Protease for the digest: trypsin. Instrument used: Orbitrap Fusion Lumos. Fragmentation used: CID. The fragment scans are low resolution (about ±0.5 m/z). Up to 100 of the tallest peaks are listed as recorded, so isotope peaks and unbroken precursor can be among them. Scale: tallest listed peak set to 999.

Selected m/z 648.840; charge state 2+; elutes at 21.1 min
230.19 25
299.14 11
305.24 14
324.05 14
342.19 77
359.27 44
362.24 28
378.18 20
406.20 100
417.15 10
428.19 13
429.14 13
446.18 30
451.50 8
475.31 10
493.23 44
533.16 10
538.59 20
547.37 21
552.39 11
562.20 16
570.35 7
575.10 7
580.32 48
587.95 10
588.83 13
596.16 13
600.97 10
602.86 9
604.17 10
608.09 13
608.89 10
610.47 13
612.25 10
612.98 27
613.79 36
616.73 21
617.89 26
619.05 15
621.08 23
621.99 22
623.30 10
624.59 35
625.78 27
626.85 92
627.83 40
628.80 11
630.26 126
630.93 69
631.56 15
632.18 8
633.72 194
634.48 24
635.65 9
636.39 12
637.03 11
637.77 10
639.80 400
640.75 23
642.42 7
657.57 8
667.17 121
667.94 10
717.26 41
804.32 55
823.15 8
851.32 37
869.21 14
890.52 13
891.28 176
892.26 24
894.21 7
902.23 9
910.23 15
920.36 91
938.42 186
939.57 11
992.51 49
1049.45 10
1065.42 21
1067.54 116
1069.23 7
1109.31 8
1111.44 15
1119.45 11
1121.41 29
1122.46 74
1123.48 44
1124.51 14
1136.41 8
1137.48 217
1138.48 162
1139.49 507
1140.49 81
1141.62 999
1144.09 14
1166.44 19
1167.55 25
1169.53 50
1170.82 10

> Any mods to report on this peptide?
Yes, the peptide is modified: a TMTpro tag on the N-terminus.

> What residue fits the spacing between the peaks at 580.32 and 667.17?
A difference of 86.85 is observed; it matches serine (S), residue mass 87.03.

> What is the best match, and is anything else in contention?
#1 [TMTpro]-TSSSPSSPSR [very high, 99%]

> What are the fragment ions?
y4 (446.18), y6 +PS (630.26), y7 +S (717.26), y8 +S (804.32), y9 +S (891.28), b1 +[TMTpro]-T (406.20), b2 +S (493.23), b3 +S (580.32), b4 +S (667.17), b6 +PS (851.32), b7 +S (938.42), b9 +PS (1122.46), y3-NH3 (342.19), b7-H2O (920.36), parent-H2O²⁺ (639.80), y9+i (892.26), b7+i (939.57), b9+i (1123.48)

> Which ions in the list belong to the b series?
b1, b2, b3, b4, b6, b7 and b9.

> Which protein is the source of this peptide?
Sorbin and SH3 domain-containing protein 2 (SORBS2, O94875), residues 296 to 305.

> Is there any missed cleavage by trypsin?
No, none.